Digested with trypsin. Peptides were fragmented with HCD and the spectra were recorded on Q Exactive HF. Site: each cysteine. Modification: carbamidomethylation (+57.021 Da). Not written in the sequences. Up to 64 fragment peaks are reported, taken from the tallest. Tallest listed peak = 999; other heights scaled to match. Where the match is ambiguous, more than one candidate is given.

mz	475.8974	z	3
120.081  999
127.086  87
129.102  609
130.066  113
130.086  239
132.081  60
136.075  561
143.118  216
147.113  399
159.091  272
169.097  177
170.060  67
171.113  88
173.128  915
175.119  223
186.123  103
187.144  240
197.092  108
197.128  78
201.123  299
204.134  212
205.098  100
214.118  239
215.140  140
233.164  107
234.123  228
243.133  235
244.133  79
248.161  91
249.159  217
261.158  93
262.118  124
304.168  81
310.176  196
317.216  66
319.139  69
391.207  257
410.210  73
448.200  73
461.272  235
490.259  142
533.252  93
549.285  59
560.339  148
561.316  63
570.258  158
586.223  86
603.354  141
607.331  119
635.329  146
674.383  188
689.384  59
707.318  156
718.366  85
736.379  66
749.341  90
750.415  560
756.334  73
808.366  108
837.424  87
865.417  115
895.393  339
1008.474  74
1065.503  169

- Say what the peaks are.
  147.113	y1
310.176	y2
570.258	y4
707.318	y5
808.366	y6
895.393	y7
448.200	y7^2
1008.474	y8
1065.503	y9
533.252	y9^2
214.118	b2
129.102	y1-H2O
130.086	y1-NH3
197.092	b2-NH3
186.123	a2
319.139	internal NFG
120.081	imm(F)
136.075	imm(Y)

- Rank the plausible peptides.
  VNFGLSTHMEYK (prob. 0.99)

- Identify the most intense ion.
  m/z 120.081, ion imm(F), the immonium ion of phenylalanine.

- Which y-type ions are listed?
  y1, y2, y4, y5, y6, y7, y8 and y9.

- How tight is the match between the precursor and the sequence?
  The calculated m/z comes out at 475.8992, for an error of -3.8 ppm.